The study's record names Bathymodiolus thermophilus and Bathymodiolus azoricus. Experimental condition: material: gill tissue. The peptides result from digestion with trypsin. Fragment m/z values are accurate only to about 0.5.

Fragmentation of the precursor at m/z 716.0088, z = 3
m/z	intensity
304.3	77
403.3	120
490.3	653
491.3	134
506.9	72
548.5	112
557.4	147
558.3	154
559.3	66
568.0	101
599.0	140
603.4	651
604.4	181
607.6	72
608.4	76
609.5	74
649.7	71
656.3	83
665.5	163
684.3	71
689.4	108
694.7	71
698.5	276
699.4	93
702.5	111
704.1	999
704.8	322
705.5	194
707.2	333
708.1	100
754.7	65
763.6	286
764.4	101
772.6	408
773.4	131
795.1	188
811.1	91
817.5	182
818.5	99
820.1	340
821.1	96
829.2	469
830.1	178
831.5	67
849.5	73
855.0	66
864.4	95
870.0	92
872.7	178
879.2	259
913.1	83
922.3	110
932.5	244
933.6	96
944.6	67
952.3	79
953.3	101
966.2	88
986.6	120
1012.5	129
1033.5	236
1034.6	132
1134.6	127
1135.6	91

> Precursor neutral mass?
Take the m/z, subtract 1.00728, multiply what remains by 3, and you get 2145.005 Da.

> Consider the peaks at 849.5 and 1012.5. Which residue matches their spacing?
The spacing of 163.0 matches tyrosine (Y), whose residue mass is 163.1.

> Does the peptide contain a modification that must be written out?
Affirmative: oxidation on M3.

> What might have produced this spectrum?
NKM[Oxidation]PAFGSYTTDDVLSVER (confidence 99%)

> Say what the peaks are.
304.3 y2
403.3 y3
490.3 y4
603.4 y5
702.5 y6
817.5 y7
932.5 y8
1033.5 y9
1134.6 y10
568.0 y10^2+
649.7 y11^2+
795.1 y14^2+
879.2 y16^2+
952.3 y17^2+
558.3 b5
849.5 b8
1012.5 b9
506.9 b9^2+
557.4 b10^2+
665.5 b12^2+
772.6 b14^2+
829.2 b15^2+
872.7 b16^2+
922.3 b17^2+
986.6 b18^2+
831.5 b8-H2O
548.5 b10-H2O^2+
599.0 b11-H2O^2+
656.3 b12-H2O^2+
763.6 b14-H2O^2+
820.1 b15-H2O^2+
913.1 b17-H2O^2+
491.3 y4 13C
559.3 b5 13C
604.4 y5 13C
818.5 y7 13C
933.6 y8 13C
1034.6 y9 13C
1135.6 y10 13C

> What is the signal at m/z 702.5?
Peak m/z 702.5 -> y6: the last 6 residues (VLSVER), charge 1+.

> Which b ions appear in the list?
b5, b8, b9, b10, b12, b14, b15, b16, b17 and b18.